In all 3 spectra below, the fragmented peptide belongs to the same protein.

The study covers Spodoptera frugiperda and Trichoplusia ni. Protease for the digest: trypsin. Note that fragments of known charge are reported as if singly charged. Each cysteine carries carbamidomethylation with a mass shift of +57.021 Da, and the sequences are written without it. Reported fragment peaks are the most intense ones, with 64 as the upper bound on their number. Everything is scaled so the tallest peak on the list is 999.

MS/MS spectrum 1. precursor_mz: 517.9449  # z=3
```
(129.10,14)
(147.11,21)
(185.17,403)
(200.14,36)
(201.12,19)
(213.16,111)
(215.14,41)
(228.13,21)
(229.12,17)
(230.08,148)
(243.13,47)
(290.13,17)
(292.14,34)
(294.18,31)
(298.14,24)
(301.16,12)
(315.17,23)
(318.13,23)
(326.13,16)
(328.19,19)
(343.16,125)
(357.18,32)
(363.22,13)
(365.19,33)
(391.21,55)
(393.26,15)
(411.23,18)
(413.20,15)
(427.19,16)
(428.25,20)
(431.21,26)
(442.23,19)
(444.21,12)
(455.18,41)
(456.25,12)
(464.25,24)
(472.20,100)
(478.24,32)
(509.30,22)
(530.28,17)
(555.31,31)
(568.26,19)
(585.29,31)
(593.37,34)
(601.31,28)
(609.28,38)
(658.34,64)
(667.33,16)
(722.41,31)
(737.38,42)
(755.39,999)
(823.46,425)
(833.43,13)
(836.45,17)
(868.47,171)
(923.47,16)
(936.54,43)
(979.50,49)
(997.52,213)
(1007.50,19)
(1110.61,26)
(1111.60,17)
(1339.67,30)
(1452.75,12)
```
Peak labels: {"y1+": 147.11, "y3+": 365.19, "y4+": 464.25, "y5+": 601.31, "y5++": 301.16, "y6+": 658.34, "y7+": 755.39, "y8+": 868.47, "y9+": 997.52, "y10+": 1110.61, "y12+": 1339.67, "y13+": 1452.75, "b2+": 213.16, "b3+": 328.19, "b4+": 442.23, "b5+": 555.31, "y1-H2O+": 129.10, "y7-H2O+": 737.38, "y9-H2O+": 979.50, "b6-NH3+": 667.33, "a2+": 185.17, "int NI-CO": 200.14, "int LD-CO": 201.12, "int IE-CO": 215.14, "int NI": 228.13, "int LD": 229.12, "int DN": 230.08, "int IE": 243.13, "int PGH": 292.14, "int LDN": 343.16, "int NIE": 357.18, "int PGHV": 391.21, "int LDNI": 456.25, "int DNIE": 472.20, "int PGHVS": 478.24, "int PGHVSM": 609.28}
ID: VLDNIEIPGHVSMK (very strong, 99%)

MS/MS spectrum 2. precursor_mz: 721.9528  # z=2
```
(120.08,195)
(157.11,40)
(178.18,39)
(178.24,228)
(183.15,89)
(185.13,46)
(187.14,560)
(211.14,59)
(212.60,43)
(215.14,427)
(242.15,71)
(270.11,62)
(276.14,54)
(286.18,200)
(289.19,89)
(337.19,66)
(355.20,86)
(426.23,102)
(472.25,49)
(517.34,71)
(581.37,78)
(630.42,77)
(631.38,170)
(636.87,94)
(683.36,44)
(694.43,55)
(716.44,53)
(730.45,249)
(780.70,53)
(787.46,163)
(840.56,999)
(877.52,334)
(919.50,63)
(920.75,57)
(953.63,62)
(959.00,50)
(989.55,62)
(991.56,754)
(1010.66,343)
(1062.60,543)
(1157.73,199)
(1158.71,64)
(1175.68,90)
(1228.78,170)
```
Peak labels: {"y5+": 517.34, "y6+": 630.42, "y8+": 840.56, "y9+": 953.63, "y10+": 1010.66, "y11+": 1157.73, "y12+": 1228.78, "b2+": 215.14, "b3+": 286.18, "b5-H2O+": 472.25, "a2+": 187.14, "int LP-CO": 183.15, "int LA": 185.13, "int LP": 211.14, "int AFG": 276.14, "int PILSGI": 581.37, "immonium F": 120.08}
ID: TLAFGLPILSGILK (very strong, 99%)

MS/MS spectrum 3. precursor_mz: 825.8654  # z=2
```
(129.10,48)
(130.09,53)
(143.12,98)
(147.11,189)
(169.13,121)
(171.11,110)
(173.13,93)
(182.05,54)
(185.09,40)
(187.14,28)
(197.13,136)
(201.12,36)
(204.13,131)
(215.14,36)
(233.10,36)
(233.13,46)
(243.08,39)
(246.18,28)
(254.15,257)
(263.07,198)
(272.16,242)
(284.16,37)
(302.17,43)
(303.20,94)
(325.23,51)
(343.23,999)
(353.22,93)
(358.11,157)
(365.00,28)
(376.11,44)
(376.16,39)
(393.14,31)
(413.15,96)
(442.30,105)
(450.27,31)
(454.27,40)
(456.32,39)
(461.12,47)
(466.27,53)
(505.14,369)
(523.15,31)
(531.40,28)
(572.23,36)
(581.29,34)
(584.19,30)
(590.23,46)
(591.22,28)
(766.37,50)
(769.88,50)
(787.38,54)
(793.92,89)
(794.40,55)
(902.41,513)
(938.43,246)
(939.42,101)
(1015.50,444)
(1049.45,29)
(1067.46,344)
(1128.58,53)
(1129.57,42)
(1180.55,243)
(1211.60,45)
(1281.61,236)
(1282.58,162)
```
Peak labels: {"y1+": 147.11, "y2+": 246.18, "y3+": 343.23, "y4+": 442.30, "y7+": 787.38, "y8+": 902.41, "y9+": 1015.50, "y10+": 1128.58, "b3+": 376.11, "b4+": 523.15, "y1-H2O+": 129.10, "y1-NH3+": 130.09, "y3-H2O+": 325.23, "b2-H2O+": 243.08, "b3-H2O+": 358.11, "b4-H2O+": 505.14, "a2+": 233.10, "int VP-CO": 169.13, "int VP": 197.13, "int DM(ox)": 263.07, "int DDDD": 461.12}
ID: EMDM(ox)LIDDDDVPVK (very strong, 99%)

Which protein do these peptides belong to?
ATP-dependent RNA helicase (LOC113494392, A0A7E5VJX9, Trichoplusia ni).

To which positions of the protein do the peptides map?
TLAFGLPILSGILK (219-232), VLDNIEIPGHVSMK (441-454), EMDMLIDDDDVPVK (840-853).

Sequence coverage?
They account for 42 of the protein's 941 residues (4%).